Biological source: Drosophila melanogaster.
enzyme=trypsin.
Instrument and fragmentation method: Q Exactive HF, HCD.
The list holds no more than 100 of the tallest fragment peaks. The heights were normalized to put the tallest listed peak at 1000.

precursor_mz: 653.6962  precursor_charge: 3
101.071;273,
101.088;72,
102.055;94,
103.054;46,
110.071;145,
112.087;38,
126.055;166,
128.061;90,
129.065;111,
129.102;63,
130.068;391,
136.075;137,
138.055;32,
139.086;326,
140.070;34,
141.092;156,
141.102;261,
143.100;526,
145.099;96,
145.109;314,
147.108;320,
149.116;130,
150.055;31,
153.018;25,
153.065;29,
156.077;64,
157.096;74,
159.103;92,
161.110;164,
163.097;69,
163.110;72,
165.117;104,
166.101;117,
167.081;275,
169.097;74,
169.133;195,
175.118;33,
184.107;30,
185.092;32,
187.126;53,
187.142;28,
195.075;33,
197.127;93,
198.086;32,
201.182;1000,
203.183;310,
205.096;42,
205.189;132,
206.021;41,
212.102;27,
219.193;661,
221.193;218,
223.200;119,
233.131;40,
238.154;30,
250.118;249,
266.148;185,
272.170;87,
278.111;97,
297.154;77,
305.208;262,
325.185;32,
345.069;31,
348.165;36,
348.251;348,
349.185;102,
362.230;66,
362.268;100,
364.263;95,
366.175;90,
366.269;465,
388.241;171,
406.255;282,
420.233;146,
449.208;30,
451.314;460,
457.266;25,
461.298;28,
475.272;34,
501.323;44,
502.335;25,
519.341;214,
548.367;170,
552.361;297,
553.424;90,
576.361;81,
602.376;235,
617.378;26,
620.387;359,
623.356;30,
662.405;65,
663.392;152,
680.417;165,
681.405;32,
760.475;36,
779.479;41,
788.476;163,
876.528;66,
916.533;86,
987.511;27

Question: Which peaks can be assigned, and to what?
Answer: 451.314 is y1; 620.387 is b3; 552.361 is y2; 406.255 is b1; 101.071 is Q immonium; 305.208 is intact tag; 602.376 is b3-H2O; 519.341 is b2; 680.417 is y3; 788.476 is b5; 663.392 is y3-NH3; 916.533 is b6; 876.528 is y5; 662.405 is y3-H2O; 501.323 is b2-H2O; 779.479 is y4; 760.475 is a5

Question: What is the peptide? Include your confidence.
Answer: (+304.21)-TITPAQS(+79.97)PVQTK(+304.21) (very strong)